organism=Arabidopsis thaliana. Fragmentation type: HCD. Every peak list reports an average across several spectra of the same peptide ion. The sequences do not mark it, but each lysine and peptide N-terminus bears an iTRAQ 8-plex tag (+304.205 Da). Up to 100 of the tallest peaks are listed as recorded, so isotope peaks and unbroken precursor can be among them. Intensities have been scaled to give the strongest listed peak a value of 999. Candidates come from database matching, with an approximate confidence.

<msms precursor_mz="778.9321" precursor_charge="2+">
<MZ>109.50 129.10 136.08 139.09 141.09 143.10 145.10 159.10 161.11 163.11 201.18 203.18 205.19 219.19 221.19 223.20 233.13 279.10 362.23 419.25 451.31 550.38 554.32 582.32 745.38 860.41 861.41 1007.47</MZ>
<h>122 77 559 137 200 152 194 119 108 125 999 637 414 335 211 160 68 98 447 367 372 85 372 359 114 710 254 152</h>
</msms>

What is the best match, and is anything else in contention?
GGYYDFVK
Probability: 0.99

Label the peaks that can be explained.
451.31 y1
550.38 y2
362.23 b1
419.25 b2
582.32 b3
745.38 b4
860.41 b5
1007.47 b6
554.32 a3
279.10 internal YD
136.08 immonium Y
861.41 b5 isotope

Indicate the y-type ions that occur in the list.
y1 and y2.

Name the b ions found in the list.
b1, b2, b3, b4, b5 and b6.